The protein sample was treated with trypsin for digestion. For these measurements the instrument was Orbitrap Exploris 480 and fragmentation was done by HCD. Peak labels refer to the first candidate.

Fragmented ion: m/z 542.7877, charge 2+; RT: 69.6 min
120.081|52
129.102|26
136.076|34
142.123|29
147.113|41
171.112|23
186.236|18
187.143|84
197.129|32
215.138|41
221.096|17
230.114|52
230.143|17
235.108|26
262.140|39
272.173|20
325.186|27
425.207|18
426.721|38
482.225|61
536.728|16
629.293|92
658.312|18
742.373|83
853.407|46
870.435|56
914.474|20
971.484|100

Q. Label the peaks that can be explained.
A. 147.113 = y1, 262.140 = y2, 425.207 = y3, 482.225 = y4, 629.293 = y5, 742.373 = y6, 870.435 = y7, 971.484 = y8, 215.138 = b2, 129.102 = y1-H2O, 853.407 = y7-NH3, 426.721 = y7-H2O++, 197.129 = b2-H2O, 325.186 = b3-H2O, 187.143 = a2, 230.114 = int. TQ, 120.081 = immonium F, 136.076 = immonium Y

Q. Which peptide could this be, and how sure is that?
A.
1. ITQLFGYDK - 99%

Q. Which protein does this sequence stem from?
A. Ornithine aminotransferase (RvY_04160-1, A0A1D1UU16, Ramazzottius varieornatus), residues 119 to 127.

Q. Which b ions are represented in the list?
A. b2.